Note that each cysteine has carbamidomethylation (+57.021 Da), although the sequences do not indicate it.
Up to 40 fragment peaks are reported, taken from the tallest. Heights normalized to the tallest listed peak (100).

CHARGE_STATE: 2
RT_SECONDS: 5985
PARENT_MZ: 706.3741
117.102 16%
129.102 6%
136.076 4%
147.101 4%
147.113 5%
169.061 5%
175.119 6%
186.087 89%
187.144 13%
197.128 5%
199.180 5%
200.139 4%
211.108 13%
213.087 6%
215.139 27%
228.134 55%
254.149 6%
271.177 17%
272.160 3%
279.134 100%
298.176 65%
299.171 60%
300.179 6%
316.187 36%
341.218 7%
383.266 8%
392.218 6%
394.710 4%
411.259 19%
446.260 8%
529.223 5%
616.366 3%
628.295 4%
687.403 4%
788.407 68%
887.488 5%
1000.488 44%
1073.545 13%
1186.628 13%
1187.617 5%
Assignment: ANIIPDPSMAQVR
P(correct): 0.90
Lower-ranked matches: nothing close
Elemental formula: C60H102N18O19S
Calculated mass: 1410.7289 Da
Intensity explained: 39%
Organism: Chlamydomonas reinhardtii
Residues the ladder does not order: A1-N2, P5-D6, P7-V12
Fragment ions: {"169.06": "b2-NH3", "175.12": "y1", "186.09": "b2", "271.18": "a3", "299.17": "b3", "341.22": "internal-NII", "394.71": "y7++", "788.41": "y7", "1000.49": "y9"}

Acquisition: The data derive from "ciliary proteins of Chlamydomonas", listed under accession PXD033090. Sample origin: Chlamydomonas reinhardtii. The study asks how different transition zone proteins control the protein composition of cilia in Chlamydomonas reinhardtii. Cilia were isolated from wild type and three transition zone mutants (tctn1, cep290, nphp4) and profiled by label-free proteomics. The sample: strain: 21gr (CC-1690, mt+); genotype: wild type; material: cilia. Peptides were generated by digestion with trypsin. The peptide ions were fragmented by HCD; the mass spectrometer was Q Exactive HF.